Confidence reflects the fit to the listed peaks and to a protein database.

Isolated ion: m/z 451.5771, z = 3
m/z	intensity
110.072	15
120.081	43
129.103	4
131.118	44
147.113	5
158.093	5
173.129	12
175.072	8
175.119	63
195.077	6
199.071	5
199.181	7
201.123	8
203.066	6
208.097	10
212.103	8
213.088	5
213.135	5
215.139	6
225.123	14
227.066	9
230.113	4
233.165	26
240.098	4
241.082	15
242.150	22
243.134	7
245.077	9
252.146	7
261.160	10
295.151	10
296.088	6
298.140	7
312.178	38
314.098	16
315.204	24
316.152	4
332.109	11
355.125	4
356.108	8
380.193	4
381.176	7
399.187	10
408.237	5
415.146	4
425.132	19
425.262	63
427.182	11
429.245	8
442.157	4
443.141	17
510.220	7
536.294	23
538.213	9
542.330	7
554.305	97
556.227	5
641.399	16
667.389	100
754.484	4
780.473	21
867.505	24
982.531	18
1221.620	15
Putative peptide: LQEDSLLELHR (99%)
Chemical formula: C58H97N17O20; Explained intensity: 64%; Cleavages seen: 9 of 10; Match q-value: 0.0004; Measured neutral mass: 1351.709 Da; Order not fixed by the main ion series: L1-Q2
Identified fragments:
* 667.39 = y(5)
* 554.31 = y(4)
* 175.12 = y(1)
* 425.26 = y(3)
* 312.18 = y(2)
* 867.51 = y(7)
* 536.29 = y(4)-H2O
* 242.15 = b(2)
* 780.47 = y(6)
* 982.53 = y(8)
* 314.10 = internal-EDS-H2O
* 110.07 = imm(H)
* 1221.62 = y(10)-H2O
* 225.12 = b(2)-NH3
* 173.13 = internal-SL-CO
* 332.11 = internal-EDS
* 295.15 = y(2)-NH3
* 227.07 = internal-ED-H2O
* 245.08 = internal-ED
* 175.07 = internal-DS-CO
* 201.12 = internal-SL
* 243.13 = internal-LE
* 298.14 = internal-DSL-H2O
* 215.14 = internal-LE-CO
* 203.07 = internal-DS
* 556.23 = b(5)-NH3
* 408.24 = y(3)-NH3
* 158.09 = y(1)-NH3
* 213.14 = y(3)²⁺
* 316.15 = internal-DSL
* 380.19 = internal-ELH

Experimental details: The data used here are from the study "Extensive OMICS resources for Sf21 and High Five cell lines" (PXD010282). Organisms in this study: Spodoptera frugiperda and Trichoplusia ni. Sample conditions: strain: Sf21; material: cells; extract: tryptic peptides, high pH reversed-phase prefractionated; method: MaxQuant Andromeda peak list, HCD FTMS. The proteins had been digested by trypsin. Fragment m/z values are singly charged equivalents where a charge could be assigned, and as recorded otherwise.